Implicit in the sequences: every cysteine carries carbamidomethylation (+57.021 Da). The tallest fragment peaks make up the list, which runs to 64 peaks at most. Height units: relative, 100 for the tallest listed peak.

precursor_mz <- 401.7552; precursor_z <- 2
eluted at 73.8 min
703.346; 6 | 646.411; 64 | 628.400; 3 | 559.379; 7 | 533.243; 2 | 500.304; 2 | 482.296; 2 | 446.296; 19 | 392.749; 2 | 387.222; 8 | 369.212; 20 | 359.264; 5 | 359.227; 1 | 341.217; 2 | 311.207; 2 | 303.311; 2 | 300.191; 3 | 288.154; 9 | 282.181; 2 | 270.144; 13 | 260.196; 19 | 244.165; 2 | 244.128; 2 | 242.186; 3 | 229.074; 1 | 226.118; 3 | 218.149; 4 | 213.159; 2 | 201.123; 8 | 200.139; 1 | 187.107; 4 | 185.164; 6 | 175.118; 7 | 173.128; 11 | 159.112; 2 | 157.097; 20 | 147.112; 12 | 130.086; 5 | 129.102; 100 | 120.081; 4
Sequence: GVSLSVLK
Confidence: high
PTMs: none; Chemical formula: C36H67N9O11; Calculated monoisotopic mass: 801.4960 Da; Precursor mass error: -0.2 ppm; Share of listed intensity explained: 85%; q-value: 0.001; Order taken from the database: G1-V2
Identified fragments:
703.346; 6 [unknown] | 646.411; 64 [y6] | 628.400; 3 [y6-H2O] | 559.379; 7 [y5] | 533.243; 2 [unknown] | 500.304; 2 [unknown] | 482.296; 2 [unknown] | 446.296; 19 [y4] | 392.749; 2 [precursor-H2O++] | 387.222; 8 [int VSLS] | 369.212; 20 [unknown] | 359.264; 5 [y3] | 359.227; 1 [unknown] | 341.217; 2 [unknown] | 311.207; 2 [unknown] | 303.311; 2 [unknown] | 300.191; 3 [int VSL] | 288.154; 9 [int SLS] | 282.181; 2 [int VSL-H2O] | 270.144; 13 [int SLS-H2O] | 260.196; 19 [y2] | 244.165; 2 [unknown] | 244.128; 2 [b3] | 242.186; 3 [y2-H2O] | 229.074; 1 [unknown] | 226.118; 3 [b3-H2O] | 218.149; 4 [unknown] | 213.159; 2 [int VL] | 201.123; 8 [int SL] | 200.139; 1 [unknown] | 187.107; 4 [int VS] | 185.164; 6 [int VL-CO] | 175.118; 7 [unknown] | 173.128; 11 [int SL-CO] | 159.112; 2 [int VS-CO] | 157.097; 20 [b2] | 147.112; 12 [y1] | 130.086; 5 [y1-NH3] | 129.102; 100 [a2] | 120.081; 4 [unknown]

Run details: The proteins were cleaved with trypsin. Instrument = Q Exactive HF.